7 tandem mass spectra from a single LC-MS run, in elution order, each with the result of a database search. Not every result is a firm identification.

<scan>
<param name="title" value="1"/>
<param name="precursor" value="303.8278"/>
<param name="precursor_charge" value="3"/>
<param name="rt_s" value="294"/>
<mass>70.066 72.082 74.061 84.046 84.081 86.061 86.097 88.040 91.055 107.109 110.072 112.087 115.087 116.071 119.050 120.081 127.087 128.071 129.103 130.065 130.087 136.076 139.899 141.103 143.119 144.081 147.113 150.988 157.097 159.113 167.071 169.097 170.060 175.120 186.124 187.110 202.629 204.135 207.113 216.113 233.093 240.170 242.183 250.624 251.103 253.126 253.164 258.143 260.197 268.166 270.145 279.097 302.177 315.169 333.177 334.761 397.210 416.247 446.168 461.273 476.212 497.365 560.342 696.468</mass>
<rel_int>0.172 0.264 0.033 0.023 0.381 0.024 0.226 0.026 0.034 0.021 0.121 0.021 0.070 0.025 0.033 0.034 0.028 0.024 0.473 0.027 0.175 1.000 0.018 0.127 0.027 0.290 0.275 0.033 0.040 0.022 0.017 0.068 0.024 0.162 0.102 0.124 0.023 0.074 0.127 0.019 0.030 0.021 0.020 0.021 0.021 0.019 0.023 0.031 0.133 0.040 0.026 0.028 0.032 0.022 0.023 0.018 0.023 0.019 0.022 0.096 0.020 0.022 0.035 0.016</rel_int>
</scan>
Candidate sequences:
1) AYDVKE[Carbamidomethyl]K (0.45)
Fragment annotation:
| m/z | ion |
|---|---|
| 72.082 | imm V |
| 74.061 | y1^2 |
| 84.081 | imm K-NH3 |
| 88.040 | imm D |
| 129.103 | y1-H2O |
| 130.087 | y1-NH3 |
| 136.076 | imm Y |
| 147.113 | y1 |
| 207.113 | a2 |
| 315.169 | y2-H2O |
| 333.177 | y2 |
| 461.273 | y3 |
| 560.342 | y4 |

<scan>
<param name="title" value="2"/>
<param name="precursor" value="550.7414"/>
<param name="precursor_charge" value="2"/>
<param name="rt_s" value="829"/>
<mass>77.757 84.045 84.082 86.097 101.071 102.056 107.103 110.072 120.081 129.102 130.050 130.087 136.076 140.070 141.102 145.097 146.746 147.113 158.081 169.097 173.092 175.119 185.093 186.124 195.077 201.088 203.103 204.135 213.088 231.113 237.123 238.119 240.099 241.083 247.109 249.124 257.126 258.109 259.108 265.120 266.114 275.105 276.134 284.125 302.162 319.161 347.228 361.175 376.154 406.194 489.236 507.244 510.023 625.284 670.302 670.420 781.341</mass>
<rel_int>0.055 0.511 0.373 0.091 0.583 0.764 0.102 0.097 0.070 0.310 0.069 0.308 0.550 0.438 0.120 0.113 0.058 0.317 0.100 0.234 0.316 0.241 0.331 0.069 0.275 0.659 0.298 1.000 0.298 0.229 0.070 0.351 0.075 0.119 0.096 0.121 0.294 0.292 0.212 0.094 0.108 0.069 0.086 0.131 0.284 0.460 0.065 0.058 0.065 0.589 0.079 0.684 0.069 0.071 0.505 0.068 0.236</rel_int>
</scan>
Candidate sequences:
1) ETAEYTSD[Carbamidomethyl]K (0.75)
Fragment annotation:
| m/z | ion |
|---|---|
| 84.045 | imm E-H2O |
| 84.082 | imm K-NH3 |
| 102.056 | a1 |
| 129.102 | y1-H2O |
| 130.087 | y1-NH3 |
| 136.076 | imm Y |
| 147.113 | y1 |
| 203.103 | a2 |
| 213.088 | b2-H2O |
| 284.125 | b3-H2O |
| 319.161 | y2 |
| 406.194 | y3 |
| 507.244 | y4 |
| 670.302 | y5 |
| 781.341 | y6-H2O |

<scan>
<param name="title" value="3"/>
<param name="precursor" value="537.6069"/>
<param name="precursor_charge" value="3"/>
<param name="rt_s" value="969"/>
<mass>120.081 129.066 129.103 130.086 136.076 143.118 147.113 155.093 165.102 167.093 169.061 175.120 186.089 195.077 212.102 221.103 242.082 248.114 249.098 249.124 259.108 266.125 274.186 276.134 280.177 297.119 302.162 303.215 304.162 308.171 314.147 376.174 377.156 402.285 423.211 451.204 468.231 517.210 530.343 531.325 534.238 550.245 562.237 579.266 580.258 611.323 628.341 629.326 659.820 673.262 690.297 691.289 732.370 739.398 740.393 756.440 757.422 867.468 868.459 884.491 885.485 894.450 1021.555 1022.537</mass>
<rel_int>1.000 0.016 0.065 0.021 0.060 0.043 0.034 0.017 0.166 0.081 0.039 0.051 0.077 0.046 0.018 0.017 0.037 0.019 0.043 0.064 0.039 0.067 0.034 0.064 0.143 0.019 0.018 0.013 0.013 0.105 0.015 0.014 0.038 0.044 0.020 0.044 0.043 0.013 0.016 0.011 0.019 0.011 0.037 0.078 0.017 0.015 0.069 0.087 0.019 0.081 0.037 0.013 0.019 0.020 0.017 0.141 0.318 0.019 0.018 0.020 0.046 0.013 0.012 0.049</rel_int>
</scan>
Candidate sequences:
1) FQGQQHQPEQ[Deamidated]VRK (0.90)
Theoretical neutral mass: 1609.7961 Da; Order not shown by the fragments: G3-Q5, P8-E9
Fragment annotation:
| m/z | ion |
|---|---|
| 120.081 | imm F |
| 129.103 | y1-H2O |
| 130.086 | y1-NH3 |
| 147.113 | y1 |
| 186.089 | QG internal |
| 259.108 | b2-NH3 |
| 266.125 | QH internal |
| 276.134 | b2 |
| 303.215 | y2 |
| 314.147 | QGQ internal |
| 402.285 | y3 |
| 451.204 | GQQH internal |
| 531.325 | y4 |
| 659.820 | y11-NH3^2 |
| 732.370 | y12^2 |
| 740.393 | y6-NH3 |
| 757.422 | y6 |
| 867.468 | y7-H2O |
| 868.459 | y7-NH3 |
| 885.485 | y7 |
| 1022.537 | y8 |

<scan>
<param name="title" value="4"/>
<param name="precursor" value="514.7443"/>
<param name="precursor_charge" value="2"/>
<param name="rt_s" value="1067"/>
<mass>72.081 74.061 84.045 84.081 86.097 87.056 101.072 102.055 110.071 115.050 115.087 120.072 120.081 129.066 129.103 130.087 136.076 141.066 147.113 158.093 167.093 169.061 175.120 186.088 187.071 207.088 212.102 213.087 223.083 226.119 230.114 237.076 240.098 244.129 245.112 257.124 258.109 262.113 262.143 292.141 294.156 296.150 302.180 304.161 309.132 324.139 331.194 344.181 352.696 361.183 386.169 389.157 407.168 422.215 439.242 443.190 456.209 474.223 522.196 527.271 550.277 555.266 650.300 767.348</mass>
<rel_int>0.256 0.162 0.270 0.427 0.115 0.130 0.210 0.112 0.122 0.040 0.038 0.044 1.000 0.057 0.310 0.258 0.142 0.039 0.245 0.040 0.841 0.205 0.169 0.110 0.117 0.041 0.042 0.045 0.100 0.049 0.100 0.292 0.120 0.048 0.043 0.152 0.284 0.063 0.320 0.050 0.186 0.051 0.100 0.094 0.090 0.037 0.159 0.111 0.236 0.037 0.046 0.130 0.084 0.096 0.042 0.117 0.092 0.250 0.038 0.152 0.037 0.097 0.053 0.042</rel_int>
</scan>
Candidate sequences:
1) GGFVH[Carbamidomethyl]PDDK (0.65)
Fragment annotation:
| m/z | ion |
|---|---|
| 72.081 | imm V |
| 84.081 | imm K-NH3 |
| 87.056 | a2 |
| 110.071 | imm H |
| 115.050 | b2 |
| 120.081 | imm F |
| 129.103 | y1-H2O |
| 130.087 | y1-NH3 |
| 147.113 | y1 |
| 244.129 | y2-H2O |
| 245.112 | y2-NH3 |
| 262.143 | y2 |
| 361.183 | b4 |
| 407.168 | H[Carbamidomethyl]PD internal |
| 456.209 | y4-H2O |
| 474.223 | y4 |
| 522.196 | H[Carbamidomethyl]PDD internal |
| 527.271 | a5 |
| 555.266 | b5 |
| 650.300 | y5-H2O |
| 767.348 | b7 |

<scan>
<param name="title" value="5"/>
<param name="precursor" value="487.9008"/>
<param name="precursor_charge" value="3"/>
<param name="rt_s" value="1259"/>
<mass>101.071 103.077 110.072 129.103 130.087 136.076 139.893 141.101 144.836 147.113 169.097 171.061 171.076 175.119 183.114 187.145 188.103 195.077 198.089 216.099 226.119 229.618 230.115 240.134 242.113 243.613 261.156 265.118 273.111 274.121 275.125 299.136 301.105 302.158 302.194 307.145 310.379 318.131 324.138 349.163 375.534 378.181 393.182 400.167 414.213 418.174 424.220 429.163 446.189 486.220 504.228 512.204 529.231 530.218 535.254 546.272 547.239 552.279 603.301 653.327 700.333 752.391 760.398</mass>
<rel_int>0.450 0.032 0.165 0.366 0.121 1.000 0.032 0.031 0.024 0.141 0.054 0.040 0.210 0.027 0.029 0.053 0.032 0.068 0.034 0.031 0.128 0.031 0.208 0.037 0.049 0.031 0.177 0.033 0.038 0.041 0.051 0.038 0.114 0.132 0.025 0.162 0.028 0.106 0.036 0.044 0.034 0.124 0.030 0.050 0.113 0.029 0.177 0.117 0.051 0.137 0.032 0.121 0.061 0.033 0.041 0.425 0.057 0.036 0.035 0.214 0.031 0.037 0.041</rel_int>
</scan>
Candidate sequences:
1) [Carbamyl]-HHQTYVTQYNK (0.75)
Fragment annotation:
| m/z | ion |
|---|---|
| 101.071 | imm Q |
| 110.072 | imm H |
| 129.103 | y1-H2O |
| 130.087 | y1-NH3 |
| 136.076 | imm Y |
| 147.113 | y1 |
| 230.115 | QT internal |
| 261.156 | y2 |
| 265.118 | b4-H2O^2 |
| 274.121 | b4^2 |
| 318.131 | b2 |
| 424.220 | y3 |
| 429.163 | b3-NH3 |
| 446.189 | b3 |
| 529.231 | b4-H2O |
| 530.218 | b4-NH3 |
| 535.254 | y4-NH3 |
| 547.239 | b4 |
| 552.279 | y4 |
| 653.327 | y5 |
| 752.391 | y6 |

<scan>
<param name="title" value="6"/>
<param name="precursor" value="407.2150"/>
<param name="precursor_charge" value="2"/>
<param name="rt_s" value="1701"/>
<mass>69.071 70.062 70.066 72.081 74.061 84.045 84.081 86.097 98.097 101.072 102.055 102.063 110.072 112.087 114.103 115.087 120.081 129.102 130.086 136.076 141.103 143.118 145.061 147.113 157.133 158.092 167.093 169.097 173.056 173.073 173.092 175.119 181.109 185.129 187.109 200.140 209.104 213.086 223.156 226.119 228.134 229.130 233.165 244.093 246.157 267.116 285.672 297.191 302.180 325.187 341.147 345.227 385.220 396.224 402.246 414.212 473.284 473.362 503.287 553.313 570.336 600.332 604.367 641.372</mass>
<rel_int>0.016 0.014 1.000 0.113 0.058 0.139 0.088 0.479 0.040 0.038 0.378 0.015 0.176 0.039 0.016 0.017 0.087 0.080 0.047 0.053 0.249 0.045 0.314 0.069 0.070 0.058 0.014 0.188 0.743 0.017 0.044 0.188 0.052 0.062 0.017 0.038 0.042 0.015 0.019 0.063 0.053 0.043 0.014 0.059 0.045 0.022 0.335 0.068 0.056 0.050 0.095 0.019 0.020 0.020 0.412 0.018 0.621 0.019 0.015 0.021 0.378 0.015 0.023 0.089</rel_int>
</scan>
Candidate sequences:
1) [Carbamyl]-EAPAGVAR (0.90)
Theoretical neutral mass: 812.4141 Da; Taxon: Arabidopsis thaliana; Order not shown by the fragments: none
Fragment annotation:
| m/z | ion |
|---|---|
| 70.066 | imm P |
| 72.081 | imm V |
| 84.045 | imm E-H2O |
| 102.055 | imm E |
| 112.087 | imm R-NH3 |
| 141.103 | AP-CO internal |
| 145.061 | a1 |
| 158.092 | y1-NH3 |
| 169.097 | AP internal |
| 173.056 | b1 |
| 175.119 | y1 |
| 226.119 | PAG internal |
| 228.134 | AGV internal |
| 229.130 | y2-NH3 |
| 244.093 | b2 |
| 246.157 | y2 |
| 285.672 | y6^2 |
| 325.187 | PAGV internal |
| 341.147 | b3 |
| 345.227 | y3 |
| 385.220 | y4-NH3 |
| 396.224 | PAGVA internal |
| 402.246 | y4 |
| 473.284 | y5 |
| 553.313 | y6-NH3 |
| 570.336 | y6 |
| 641.372 | y7 |

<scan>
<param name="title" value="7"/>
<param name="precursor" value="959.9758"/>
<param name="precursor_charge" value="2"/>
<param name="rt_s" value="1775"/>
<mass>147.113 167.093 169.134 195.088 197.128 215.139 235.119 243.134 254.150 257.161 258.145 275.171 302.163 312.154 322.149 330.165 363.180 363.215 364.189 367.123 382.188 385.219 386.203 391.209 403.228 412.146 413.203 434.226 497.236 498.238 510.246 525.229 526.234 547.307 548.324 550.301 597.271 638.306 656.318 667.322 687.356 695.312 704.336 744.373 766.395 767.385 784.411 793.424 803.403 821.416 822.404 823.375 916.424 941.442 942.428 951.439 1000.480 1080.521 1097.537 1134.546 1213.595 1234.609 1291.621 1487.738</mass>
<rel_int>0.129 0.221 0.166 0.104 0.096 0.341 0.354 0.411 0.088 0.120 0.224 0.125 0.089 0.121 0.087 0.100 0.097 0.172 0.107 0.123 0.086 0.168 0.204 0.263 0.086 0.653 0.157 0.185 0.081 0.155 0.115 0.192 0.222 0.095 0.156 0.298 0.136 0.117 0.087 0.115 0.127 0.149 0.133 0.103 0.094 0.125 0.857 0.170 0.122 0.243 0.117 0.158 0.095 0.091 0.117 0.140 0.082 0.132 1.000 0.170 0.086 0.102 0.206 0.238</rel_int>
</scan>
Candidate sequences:
1) LESTPVGHPSEPHFQQK at M+1 (0.99)
Theoretical neutral mass: 1916.9381 Da; Order not shown by the fragments: L1-E2, P5-V6, S10-E11
Fragment annotation:
| m/z | ion |
|---|---|
| 147.113 | y1 |
| 167.093 | GH-CO internal |
| 169.134 | PV-CO internal |
| 195.088 | GH internal |
| 197.128 | PV internal |
| 215.139 | a2 |
| 235.119 | HP internal |
| 243.134 | b2 |
| 254.150 | PVG internal |
| 257.161 | y2-H2O |
| 258.145 | y2-NH3 |
| 275.171 | y2 |
| 312.154 | b3-H2O |
| 322.149 | HPS internal |
| 330.165 | b3 |
| 382.188 | PHF internal |
| 385.219 | y3-H2O |
| 386.203 | y3-NH3 |
| 391.209 | PVGH internal |
| 403.228 | y3 |
| 413.203 | b4-H2O |
| 510.246 | PHFQ internal |
| 550.301 | y4 |
| 638.306 | PHFQQ internal |
| 687.356 | y5 |
| 695.312 | PSEPHF internal |
| 744.373 | y13^2 |
| 767.385 | y6-NH3 |
| 784.411 | y6 |
| 793.424 | a8 |
| 803.403 | b8-H2O |
| 821.416 | b8 |
| 822.404 | b15^2 |
| 1000.480 | y8 |
| 1080.521 | y9-NH3 |
| 1097.537 | y9 |
| 1134.546 | b11 |
| 1213.595 | b12-H2O |
| 1234.609 | y10 |
| 1291.621 | y11 |
| 1487.738 | y13 |

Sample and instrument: Source species: Arabidopsis thaliana. Heat-stable protein fraction (95 °C, 10 min); filter-aided urea digestion with trypsin/Lys-C; C18 desalting; nanoLC on a PepMap C18 25 cm column with a 120 min gradient; Q Exactive HF, data-dependent top-10 positive-mode acquisition. Sample conditions: strain: Col-0; genotype: wild type; extract: heat-stable protein fraction. The proteins underwent trypsin digestion. Spectra were acquired by HCD fragmentation; the instrument was Q Exactive HF.